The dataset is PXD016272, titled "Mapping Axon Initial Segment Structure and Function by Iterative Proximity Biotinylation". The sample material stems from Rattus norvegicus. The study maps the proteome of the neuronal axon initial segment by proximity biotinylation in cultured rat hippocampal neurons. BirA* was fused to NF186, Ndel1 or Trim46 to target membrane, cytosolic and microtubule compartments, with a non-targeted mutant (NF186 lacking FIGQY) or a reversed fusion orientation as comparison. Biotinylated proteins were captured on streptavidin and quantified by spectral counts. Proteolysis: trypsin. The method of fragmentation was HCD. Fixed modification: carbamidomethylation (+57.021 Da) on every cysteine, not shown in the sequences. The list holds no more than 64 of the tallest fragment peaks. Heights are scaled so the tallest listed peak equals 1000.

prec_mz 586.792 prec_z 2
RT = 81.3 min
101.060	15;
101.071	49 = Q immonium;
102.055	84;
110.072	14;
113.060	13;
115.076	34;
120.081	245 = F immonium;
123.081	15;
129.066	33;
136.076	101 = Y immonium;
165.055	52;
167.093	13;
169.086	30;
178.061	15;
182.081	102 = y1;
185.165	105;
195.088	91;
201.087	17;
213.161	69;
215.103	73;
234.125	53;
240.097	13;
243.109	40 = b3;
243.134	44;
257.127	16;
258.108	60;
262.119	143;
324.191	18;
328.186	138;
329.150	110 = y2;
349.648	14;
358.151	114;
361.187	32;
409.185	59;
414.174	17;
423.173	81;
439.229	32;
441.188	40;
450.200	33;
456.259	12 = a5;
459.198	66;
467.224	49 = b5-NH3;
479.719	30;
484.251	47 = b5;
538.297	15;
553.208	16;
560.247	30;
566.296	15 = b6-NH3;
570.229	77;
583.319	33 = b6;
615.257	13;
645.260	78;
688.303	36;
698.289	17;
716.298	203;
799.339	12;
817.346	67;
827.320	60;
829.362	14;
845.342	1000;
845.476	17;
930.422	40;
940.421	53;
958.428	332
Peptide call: GGQQLVFNFY (80%); alternatively something unlisted (20%)